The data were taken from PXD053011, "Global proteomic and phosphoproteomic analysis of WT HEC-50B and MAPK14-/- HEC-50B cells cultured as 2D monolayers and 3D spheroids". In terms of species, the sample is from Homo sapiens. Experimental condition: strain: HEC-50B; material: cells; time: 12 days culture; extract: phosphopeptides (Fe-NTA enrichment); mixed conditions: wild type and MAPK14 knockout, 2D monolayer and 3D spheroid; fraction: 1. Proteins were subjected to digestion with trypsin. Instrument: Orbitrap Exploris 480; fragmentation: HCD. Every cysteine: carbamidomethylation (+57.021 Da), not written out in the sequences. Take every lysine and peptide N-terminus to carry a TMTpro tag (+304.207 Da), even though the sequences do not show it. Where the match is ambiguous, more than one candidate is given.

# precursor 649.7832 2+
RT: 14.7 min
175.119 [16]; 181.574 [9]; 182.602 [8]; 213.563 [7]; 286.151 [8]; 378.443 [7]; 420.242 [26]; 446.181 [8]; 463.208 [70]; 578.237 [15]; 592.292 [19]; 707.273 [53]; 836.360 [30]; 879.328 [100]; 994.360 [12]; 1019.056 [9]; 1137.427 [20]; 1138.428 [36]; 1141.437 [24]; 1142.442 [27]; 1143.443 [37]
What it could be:
1. N[Deamidated]GDEDCQR	0.99
Elemental formula: C43[13C]7H80N14[15N]2O22S
Error: -0.8 ppm
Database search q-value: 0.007
Observed mass: 1297.552 Da
Residues the ladder does not order: G2-D3, C6-Q7
Interpreted peaks: y1 = 175.12 | y2-17 = 286.15 | b1 = 420.24 | y3-17 = 446.18 | y3 = 463.21 | y4 = 578.24 | b3 = 592.29 | y5 = 707.27 | b5 = 836.36 | y7 = 879.33